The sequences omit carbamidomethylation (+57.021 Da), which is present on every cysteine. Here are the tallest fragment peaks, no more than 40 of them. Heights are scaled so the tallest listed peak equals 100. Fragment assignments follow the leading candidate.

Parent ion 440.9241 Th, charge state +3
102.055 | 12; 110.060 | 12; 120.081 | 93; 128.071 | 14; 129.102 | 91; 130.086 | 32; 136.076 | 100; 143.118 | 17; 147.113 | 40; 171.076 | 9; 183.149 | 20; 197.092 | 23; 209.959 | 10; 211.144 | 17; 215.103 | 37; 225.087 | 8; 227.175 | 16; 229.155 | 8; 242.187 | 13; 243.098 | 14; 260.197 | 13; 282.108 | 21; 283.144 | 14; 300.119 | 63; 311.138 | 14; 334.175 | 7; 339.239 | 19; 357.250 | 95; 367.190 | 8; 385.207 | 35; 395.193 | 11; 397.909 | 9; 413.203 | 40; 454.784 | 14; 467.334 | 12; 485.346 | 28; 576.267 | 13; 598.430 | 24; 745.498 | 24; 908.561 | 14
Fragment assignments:
mz,ion
102.055,E immonium
120.081,F immonium
128.071,a1
129.102,y1-H2O
130.086,y1-NH3
136.076,Y immonium
147.113,y1
183.149,int PL-CO
211.144,int PL
215.103,a2
225.087,b2-H2O
242.187,y2-H2O
243.098,b2
260.197,y2
282.108,b3-H2O
283.144,int YF-CO
300.119,b3
311.138,int YF
334.175,int GLY
339.239,y3-H2O
357.250,y3
385.207,a4
395.193,b4-H2O
413.203,b4
454.784,y7++
467.334,y4-H2O
485.346,y4
576.267,b5
598.430,y5
745.498,y6
908.561,y7
Top candidate: (+26)-ESGLYFLKPLK - 90%
Mods: an acetaldehyde adduct on the N-terminus
Error: +1.2 ppm
Matched intensity: 89%
Cleavages seen: 9 of 10
Observed mass: 1319.750 Da

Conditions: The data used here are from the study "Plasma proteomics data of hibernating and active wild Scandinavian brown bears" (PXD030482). In terms of species, the sample is from Ursus arctos arctos. Sample details: material: blood plasma (EDTA); extract: 50K MWCO filter permeate. The protein sample was treated with trypsin for digestion. Mass spectrometer Q Exactive HF, fragmentation HCD.